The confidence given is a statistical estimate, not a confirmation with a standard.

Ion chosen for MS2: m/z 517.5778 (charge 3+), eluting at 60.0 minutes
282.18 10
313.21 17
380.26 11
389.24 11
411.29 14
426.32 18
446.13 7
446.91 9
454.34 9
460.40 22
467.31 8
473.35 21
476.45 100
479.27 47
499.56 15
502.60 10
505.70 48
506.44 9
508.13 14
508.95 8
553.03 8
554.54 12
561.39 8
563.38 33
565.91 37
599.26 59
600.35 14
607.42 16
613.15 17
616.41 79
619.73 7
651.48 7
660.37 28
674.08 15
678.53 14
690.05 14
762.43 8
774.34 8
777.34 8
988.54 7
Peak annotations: y5²⁺ (282.18), y3 (313.21), y7-H2O²⁺ (380.26), y7²⁺ (389.24), y11³⁺ (411.29), y4 (426.32), y8²⁺ (446.91), y12³⁺ (460.40), y13³⁺ (479.27), y9-H2O²⁺ (506.44), b10-H2O²⁺ (554.54), y5 (563.38), y10²⁺ (565.91), y11-H2O²⁺ (607.42), y11²⁺ (616.41), b11²⁺ (619.73), y6-H2O (660.37), y6 (678.53), y12²⁺ (690.05), b7 (774.34), y7 (777.34), b9 (988.54)
Rank 1: DGFTTHDVDHIAGR[Label:13C(6)15N(4)] [99%]
Modified residues: a heavy SILAC label on R14
Molecular formula: C59[13C]6H97N17[15N]4O23
Theoretical neutral mass: 1549.7149 Da
Mass error: -2.1 ppm
Matched intensity: 54%
Cleavages seen: 10 of 13
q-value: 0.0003
Measured neutral mass: 1549.712 Da
Stretches of unproven order: T5-H6, A12-R14

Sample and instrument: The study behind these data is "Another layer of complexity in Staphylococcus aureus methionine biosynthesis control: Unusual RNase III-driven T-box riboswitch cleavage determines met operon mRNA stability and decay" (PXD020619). The sample originates from Staphylococcus aureus subsp. aureus str. Newman. Digestion of the proteins employed trypsin. The spectra were recorded with CID fragmentation. Fragment masses are of low resolution, good to about 0.5 m/z.